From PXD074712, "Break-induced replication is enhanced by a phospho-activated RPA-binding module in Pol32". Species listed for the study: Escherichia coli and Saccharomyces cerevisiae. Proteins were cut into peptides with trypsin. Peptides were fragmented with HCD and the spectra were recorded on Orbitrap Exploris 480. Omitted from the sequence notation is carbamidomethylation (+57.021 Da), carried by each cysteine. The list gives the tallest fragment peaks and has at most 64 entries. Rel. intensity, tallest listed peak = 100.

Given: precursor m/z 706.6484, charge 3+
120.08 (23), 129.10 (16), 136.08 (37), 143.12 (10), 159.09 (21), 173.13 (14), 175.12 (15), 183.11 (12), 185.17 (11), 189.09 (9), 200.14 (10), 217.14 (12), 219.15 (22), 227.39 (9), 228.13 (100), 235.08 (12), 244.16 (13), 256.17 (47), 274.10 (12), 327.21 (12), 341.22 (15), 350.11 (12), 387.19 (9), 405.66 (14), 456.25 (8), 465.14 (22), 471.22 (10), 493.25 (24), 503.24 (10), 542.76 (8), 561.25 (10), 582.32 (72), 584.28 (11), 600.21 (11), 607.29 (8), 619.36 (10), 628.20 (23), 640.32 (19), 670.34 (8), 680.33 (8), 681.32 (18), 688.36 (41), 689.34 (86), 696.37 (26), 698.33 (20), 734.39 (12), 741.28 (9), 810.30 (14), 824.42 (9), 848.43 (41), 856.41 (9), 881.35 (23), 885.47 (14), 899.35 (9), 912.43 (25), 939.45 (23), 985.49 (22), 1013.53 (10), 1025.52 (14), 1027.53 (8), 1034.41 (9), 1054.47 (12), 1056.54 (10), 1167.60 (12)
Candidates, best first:
1) HN(-nh3)DDYLSAYAHNDTMLVR - 70%
2) something else - 30%
Explained peaks: 175.12 is y1, 619.36 is y5, 734.39 is y6, 848.43 is y7, 985.49 is y8, 493.25 is y8^2, 1056.54 is y9, 689.34 is y12^2, 235.08 is b2, 350.11 is b3, 465.14 is b4, 628.20 is b5, 741.28 is b6, 899.35 is b8, 680.33 is y12-H2O^2, 810.30 is b7-H2O, 405.66 is b7-H2O^2, 881.35 is b8-H2O, 600.21 is a5, 136.08 is imm(Y)